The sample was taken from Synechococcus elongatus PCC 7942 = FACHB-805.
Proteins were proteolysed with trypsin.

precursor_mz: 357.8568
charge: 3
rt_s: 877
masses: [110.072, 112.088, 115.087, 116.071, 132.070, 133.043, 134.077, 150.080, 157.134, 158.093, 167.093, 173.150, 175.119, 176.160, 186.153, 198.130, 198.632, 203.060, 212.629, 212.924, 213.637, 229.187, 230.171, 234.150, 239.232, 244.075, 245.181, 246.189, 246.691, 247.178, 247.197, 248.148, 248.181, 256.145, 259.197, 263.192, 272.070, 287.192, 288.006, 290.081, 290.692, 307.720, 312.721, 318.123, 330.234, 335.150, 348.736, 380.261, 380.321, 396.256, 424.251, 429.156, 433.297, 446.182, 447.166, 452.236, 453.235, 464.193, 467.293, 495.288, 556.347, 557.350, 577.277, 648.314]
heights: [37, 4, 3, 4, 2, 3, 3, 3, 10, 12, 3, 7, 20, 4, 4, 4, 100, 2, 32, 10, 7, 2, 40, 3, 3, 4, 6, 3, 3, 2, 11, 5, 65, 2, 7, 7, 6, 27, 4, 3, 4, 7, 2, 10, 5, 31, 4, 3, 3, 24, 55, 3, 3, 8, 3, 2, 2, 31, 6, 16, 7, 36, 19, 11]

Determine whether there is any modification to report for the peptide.
Yes: a TMT 6/10/11-plex tag on the N-terminus and carbamidomethylation on C6.

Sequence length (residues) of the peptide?
7 amino acid residues.

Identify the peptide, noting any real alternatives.
[+229.1629]-GHAIEC[+57.0215]R (firm)

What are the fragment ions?
y1 at 175.119, y2 at 335.150, y3 at 464.193, y4 at 577.277, y5 at 648.314, b1 at 287.192, b2 at 424.251, b2^2 at 212.629, b3 at 495.288, b3^2 at 248.148, y1-NH3 at 158.093, y2-NH3 at 318.123, y3-H2O at 446.182, y3-NH3 at 447.166, a1 at 259.197, a2 at 396.256, a3 at 467.293, internal-EC[+57.0215]-H2O at 272.070, internal-EC[+57.0215] at 290.081, imm. H at 110.072, imm. R-NH3 at 112.088, imm. C(cam) at 133.043, tag ion at 230.171

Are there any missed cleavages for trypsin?
None present.

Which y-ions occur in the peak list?
y1, y2, y3, y4 and y5.

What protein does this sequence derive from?
Biotin carboxylase (accC, Q54755), residues 333 to 339.

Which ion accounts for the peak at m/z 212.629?
The peak at m/z 212.629 comes from b2^2, that is, the first 2 residues (GH), charge 2+.